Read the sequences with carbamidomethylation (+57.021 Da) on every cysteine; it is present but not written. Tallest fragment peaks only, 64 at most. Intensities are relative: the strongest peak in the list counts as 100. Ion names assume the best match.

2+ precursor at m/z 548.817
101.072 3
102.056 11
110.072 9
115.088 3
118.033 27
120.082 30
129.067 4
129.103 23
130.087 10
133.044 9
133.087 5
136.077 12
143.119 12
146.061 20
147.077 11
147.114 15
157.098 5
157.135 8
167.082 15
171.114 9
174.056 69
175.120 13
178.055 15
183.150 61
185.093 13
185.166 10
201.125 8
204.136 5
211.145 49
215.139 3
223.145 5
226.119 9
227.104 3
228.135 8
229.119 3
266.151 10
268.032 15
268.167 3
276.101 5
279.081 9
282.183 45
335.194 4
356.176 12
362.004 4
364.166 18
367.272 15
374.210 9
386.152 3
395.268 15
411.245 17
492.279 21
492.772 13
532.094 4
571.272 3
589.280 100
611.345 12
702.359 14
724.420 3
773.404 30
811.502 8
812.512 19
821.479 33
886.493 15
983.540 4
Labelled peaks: {"y1 +K": 147.114, "y2 +G": 204.136, "y3 +C": 364.166, "y5 +PQ": 589.280, "y6 +I": 702.359, "y7 +A": 773.404, "y8 +L": 886.493, "y9 +P": 983.540, "y9²⁺": 492.279, "b2 +IP": 211.145, "b4 +LA": 395.268, "y1-H2O": 129.103, "y1-NH3": 130.087, "a2": 183.150, "a4": 367.272, "internal PLA": 282.183, "internal PQC": 386.152, "immonium Q": 101.072, "immonium C(cam)": 133.044}
Peptide call: IPLAIPQCGK
Confidence: 0.99
Modifications: only the fixed ones
Formula: C49H85N13O13S
Monoisotopic mass: 1095.6111 Da
Intensity explained: 46%
Backbone bonds with an ion: 8 of 9
Protein: Alcohol dehydrogenase 1A (ADH1A, P07327)
Position in protein: 91-100

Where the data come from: Sample source (organism): Homo sapiens. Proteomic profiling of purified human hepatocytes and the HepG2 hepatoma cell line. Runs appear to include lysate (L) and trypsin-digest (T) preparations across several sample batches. The sample: method: Q Exactive, LC-MS/MS. The data were collected using HCD fragmentation.